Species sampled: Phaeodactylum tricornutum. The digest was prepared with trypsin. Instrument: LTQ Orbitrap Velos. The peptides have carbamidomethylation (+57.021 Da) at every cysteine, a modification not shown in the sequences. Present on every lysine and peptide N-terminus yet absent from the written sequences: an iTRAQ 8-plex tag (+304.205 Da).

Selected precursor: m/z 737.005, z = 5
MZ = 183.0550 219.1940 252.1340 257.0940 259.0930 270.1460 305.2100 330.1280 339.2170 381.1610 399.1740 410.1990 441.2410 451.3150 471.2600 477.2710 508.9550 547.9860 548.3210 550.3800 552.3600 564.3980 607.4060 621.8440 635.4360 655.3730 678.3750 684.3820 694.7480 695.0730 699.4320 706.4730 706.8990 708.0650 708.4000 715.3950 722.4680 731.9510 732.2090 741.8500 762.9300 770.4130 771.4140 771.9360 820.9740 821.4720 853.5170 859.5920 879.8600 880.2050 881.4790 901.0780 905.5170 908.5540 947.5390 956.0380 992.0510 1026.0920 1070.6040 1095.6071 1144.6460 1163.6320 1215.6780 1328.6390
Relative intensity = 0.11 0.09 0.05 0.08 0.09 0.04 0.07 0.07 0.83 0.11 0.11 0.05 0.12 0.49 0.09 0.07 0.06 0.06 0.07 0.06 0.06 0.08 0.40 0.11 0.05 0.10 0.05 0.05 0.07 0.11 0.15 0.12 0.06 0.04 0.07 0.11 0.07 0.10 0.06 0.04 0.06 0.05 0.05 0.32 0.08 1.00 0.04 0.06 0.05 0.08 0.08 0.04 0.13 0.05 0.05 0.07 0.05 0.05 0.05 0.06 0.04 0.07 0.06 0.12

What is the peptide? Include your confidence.
NFKESQSIVPATASAEGLFGGQM(+15.99)VGVK, probability 99%

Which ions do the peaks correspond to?
821.4720,b9(2+)
451.3150,y1
607.4060,y3
771.9360,b8(2+)
905.5170,b11(2+)
706.4730,y4
621.8440,y9(2+)
715.3950,b7(2+)
1163.6320,b17(2+)
305.2100,tag ion
956.0380,b12(2+)
762.9300,b8-H2O(2+)
550.3800,y2
706.8990,y11(2+)
1095.6071,y8
252.1340,PAT-H2O internal
678.3750,y10(2+)
771.4140,y12(2+)
947.5390,b12-NH3(2+)
1070.6040,b15(2+)
270.1460,PAT internal
853.5170,y5

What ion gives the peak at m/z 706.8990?
You are looking at y11(2+) at m/z 706.8990, which corresponds to the last 11 residues (GLFGGQMVGVK), charge 2+.

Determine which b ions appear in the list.
b7, b8, b9, b11, b12, b15 and b17.

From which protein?
Coatomer subunit beta' (COPbeta2, B7FZS9), residues 421 to 447.